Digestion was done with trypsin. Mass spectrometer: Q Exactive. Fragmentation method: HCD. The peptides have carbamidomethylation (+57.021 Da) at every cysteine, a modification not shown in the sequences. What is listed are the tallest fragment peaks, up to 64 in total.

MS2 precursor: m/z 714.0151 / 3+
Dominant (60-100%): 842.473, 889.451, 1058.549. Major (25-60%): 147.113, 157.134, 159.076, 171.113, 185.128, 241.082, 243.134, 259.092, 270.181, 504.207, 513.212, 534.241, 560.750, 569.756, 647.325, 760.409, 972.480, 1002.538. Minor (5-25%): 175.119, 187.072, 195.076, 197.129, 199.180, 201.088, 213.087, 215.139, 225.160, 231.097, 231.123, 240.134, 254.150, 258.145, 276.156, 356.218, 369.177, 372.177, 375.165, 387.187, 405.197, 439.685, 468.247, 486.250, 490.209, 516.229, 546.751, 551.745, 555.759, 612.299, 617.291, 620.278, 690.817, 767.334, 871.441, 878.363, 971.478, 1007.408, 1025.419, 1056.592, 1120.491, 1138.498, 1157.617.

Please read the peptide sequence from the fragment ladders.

The neutral mass of the precursor (m/z 714.0151, 3+) is 2139.023 Da.

Reading from the C-terminal end, the y series starts at water plus a proton (19.018):
y1 147.113: +128.095 = K
y2 276.156: +129.043 = E
y3 405.197: +129.041 = E
y4 534.241: +129.044 = E
y5 647.325: +113.084 = L/I
y6 760.409: +113.084 = L/I
y7 889.451: +129.042 = E
y8 1002.538: +113.087 = L/I
MH+ exceeds the last y ion by 1137.49, corresponding to an unassigned stretch

b ions in order from the N-terminus, measured from a proton (1.007):
b2 259.092: +258.085 = maybe E + E
b? 767.334: +508.242 = an unassigned stretch
b? 1025.419: +258.085 = maybe E + E
b? 1138.498: +113.079 = L/I

So far the sequence reads <258.085><508.242><258.085>LLELLEEEK, with masses in place of the unread parts. L = Leu or Ile.

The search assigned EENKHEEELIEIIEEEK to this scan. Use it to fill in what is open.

- EE: calculated 258.085, observed 258.085
- NKHE: calculated 508.239, observed 508.242
- EE: calculated 258.085, observed 258.085
Total: 2139.022 Da calculated, 2139.023 Da from the precursor.

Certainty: confident
Fragment assignments:
ion	m/z
y1+	147.11
int(EL-CO)	215.14
a2+	231.10
b2-H2O+	241.08
int(EL)	243.13
y2-H2O+	258.15
b2+	259.09
y2+	276.16
int(ELI)	356.22
int(EEL)	372.18
b6-H2O++	375.17
y3-H2O+	387.19
y3+	405.20
b7-H2O++	439.69
b8-H2O++	504.21
b8++	513.21
y4-H2O+	516.23
y4+	534.24
b9-H2O++	560.75
b9++	569.76
b10-H2O++	617.29
b5-H2O+	620.28
y5+	647.33
b11++	690.82
y6+	760.41
b6+	767.33
y7-H2O+	871.44
b7-H2O+	878.36
y7+	889.45
y8+	1002.54
b8-H2O+	1007.41
b8+	1025.42
b9-H2O+	1120.49
b9+	1138.50